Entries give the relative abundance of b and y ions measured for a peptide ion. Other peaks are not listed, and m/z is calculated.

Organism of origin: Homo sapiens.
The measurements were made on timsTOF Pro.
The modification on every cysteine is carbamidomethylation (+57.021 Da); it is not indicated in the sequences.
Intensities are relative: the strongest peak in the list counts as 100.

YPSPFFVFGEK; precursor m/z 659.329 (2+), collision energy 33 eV
261.123 44 b2
276.155 2 y2
333.177 23 y3
348.155 25 b3
445.208 3 b4
480.245 71 y4
579.314 50 y5
592.277 7 b5
726.382 71 y6
739.345 8 b6
838.413 12 b7
873.451 23 y7
970.503 100 y8
985.482 1 b8
1042.503 5 b9
1057.535 42 y9
1154.588 11 y10
1171.546 3 b10

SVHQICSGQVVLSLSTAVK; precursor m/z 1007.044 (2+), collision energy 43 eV
324.167 57 b3
452.225 38 b4
505.298 11 y5
565.309 100 b5
705.414 79 y7
812.372 37 b7
818.498 68 y8
869.393 75 b8
997.452 66 b9
1016.635 28 y10

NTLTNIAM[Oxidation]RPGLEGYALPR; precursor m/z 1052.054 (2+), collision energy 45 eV
544.273 84 b5
619.356 24 y5
657.357 46 b6
676.378 94 y6
875.429 100 b8
1031.530 28 b9
1072.579 35 y10
1427.731 38 b13

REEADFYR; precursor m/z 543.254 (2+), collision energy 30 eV
338.182 12 y2
415.194 30 b3
485.251 60 y3
486.231 17 b4
600.278 37 y4
601.258 100 b5
671.315 18 y5
748.326 41 b6
800.357 48 y6
911.389 14 b7
929.400 47 y7

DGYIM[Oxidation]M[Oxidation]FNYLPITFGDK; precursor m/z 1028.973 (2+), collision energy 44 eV
319.161 43 y3
336.119 45 b3
449.203 32 b4
466.230 69 y4
567.277 89 y5
596.238 25 b5
680.361 17 y6
743.274 24 b6
777.414 100 y7
890.342 26 b7
890.498 29 y8
1004.385 22 b8
1053.562 22 y9
1167.448 24 b9
1167.604 24 y10
1280.533 12 b10
1314.673 27 y11
1461.708 5 y12

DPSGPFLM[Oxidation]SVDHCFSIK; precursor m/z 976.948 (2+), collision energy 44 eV
347.229 100 y3
454.193 77 b5
494.297 90 y4
654.328 44 y5
714.346 85 b7
861.381 48 b8
1047.482 73 b10
1092.514 42 y9
1239.550 44 y10